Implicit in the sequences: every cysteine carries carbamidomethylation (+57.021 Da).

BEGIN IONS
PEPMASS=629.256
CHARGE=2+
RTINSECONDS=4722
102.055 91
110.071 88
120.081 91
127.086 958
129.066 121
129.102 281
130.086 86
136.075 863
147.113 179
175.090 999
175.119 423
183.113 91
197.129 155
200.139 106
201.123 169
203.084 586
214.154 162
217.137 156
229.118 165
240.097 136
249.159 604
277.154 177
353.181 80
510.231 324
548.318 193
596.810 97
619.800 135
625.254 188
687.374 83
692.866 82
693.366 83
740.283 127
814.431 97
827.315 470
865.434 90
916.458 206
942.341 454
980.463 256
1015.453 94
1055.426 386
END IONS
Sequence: AMLDSDDYGDR
Reliability: confident
PTMs: none; Measured neutral mass: 1256.497 Da; Order not shown by the fragments: A1-M2, Y8-D10
Fragment ions:
175.119 y1+
510.231 y4+
625.254 y5+
740.283 y6+
827.315 y7+
942.341 y8+
1055.426 y9+
203.084 b2+
175.090 a2+
201.123 internal LD-CO
229.118 internal LD
136.075 imm. Y

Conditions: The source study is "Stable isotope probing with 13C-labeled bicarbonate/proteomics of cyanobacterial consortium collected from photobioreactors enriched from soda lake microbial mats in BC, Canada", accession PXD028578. enzyme=trypsin. The spectra come from Q Exactive, and fragmentation was by HCD.